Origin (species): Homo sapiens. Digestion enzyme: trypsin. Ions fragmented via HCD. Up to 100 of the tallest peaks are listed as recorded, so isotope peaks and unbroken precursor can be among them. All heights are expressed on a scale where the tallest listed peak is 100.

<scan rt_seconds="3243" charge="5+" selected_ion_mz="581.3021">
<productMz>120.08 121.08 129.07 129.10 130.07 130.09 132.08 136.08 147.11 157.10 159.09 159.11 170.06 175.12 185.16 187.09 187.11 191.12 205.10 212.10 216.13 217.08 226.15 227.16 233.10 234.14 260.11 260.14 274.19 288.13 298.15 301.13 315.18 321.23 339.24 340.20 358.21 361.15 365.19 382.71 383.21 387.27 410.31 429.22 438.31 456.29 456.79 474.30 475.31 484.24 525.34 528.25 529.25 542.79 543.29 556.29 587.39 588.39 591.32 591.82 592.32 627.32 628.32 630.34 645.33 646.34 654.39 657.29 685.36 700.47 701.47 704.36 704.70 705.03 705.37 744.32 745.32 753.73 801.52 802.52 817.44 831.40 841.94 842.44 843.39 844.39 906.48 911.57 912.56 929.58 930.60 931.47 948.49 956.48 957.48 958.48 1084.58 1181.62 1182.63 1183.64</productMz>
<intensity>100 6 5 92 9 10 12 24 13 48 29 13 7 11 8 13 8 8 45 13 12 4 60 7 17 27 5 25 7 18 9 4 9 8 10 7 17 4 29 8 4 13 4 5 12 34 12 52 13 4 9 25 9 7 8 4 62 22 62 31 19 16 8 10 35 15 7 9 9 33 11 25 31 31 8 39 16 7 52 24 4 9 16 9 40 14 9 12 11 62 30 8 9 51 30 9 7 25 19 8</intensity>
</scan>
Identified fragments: y1 = 147.11, y2 = 234.14, y3 = 365.19, y4 = 528.25, y5 = 657.29, y6 = 744.32, y7 = 843.39, y8 = 956.48, y9 = 1084.58, y9++ = 542.79, y10 = 1181.62, y10++ = 591.32, y15++ = 841.94, y18+++ = 685.36, y19+++ = 704.36, b2 = 288.13, b6 = 645.33, y1-H2O = 129.10, y1-NH3 = 130.09, y2-H2O = 216.13, b5-H2O = 556.29, b6-H2O = 627.32, a2 = 260.14, int. SV-CO = 159.11, int. SV = 187.11, int. ES = 217.08, int. PK = 226.15, int. GGW = 301.13, int. WK = 315.18, int. PKL = 339.24, int. KGTA = 358.21, int. GGWK = 429.22, int. VPKL = 438.31, int. PKLVS = 525.34, int. PKLVSE = 654.39, F immonium = 120.08, Y immonium = 136.08, W immonium = 159.09, F immonium isotope = 121.08, int. PK isotope = 227.16, y4 isotope = 529.25, y9++ isotope = 543.29, y10++ isotope = 591.82, y10++ 2nd isotope = 592.32, b6-H2O isotope = 628.32, b6 isotope = 646.34, y19+++ isotope = 704.70, y19+++ 2nd isotope = 705.03, y19+++ 3rd isotope = 705.37, y6 isotope = 745.32, y15++ isotope = 842.44, y7 isotope = 844.39, y8 isotope = 957.48, y8 2nd isotope = 958.48, y10 isotope = 1182.63, y10 2nd isotope = 1183.64
Rank 1: TWKGTAFGGWKSVESVPKLVSEYMSK
Estimated probability: 99%
Elemental formula: C134H204N32O38S
Theoretical neutral mass: 2901.4735 Da
Precursor mass error: +0.2 ppm
Bond coverage: 15 of 25
Taxon: Homo sapiens